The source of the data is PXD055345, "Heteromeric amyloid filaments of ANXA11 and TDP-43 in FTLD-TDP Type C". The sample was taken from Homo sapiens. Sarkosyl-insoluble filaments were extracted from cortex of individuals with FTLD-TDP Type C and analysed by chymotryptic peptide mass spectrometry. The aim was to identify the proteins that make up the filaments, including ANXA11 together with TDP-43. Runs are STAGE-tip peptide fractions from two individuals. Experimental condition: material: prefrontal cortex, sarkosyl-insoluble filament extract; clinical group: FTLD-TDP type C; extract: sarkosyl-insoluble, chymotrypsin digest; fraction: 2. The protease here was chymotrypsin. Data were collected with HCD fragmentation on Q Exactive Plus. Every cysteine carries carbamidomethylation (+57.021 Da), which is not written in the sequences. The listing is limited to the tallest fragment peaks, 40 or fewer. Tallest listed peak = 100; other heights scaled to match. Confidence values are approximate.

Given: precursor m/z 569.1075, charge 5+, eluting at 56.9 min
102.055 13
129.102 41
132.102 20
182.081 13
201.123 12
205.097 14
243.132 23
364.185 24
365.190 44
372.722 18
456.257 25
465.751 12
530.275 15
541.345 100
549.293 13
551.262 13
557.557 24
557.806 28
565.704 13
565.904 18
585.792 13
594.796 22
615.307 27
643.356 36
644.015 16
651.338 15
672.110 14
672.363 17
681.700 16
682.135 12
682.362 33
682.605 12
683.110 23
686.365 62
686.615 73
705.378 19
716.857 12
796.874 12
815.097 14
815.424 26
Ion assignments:
immonium E: 102.055
a2: 129.102
y1: 132.102
y2-H2O: 243.132
y6++: 372.722
y8++: 465.751
y9++: 530.275
y24^5: 549.293
precursor-NH3^5: 565.704
precursor-NH3^5 13C: 565.904
y10-H2O++: 585.792
y10++: 594.796
b6: 615.307
y16+++: 643.356
y11++: 651.338
y17+++: 681.700
y18+++: 705.378
y21+++: 815.097
y21+++ 13C: 815.424
Proposed sequence: VGNKTDLADKRQITIEEGEQRAKEL
Confidence: 90%
Bond coverage: 12 of 24
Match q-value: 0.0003
Source protein: Ras-related protein Rab-6B (RAB6B, Q9NRW1)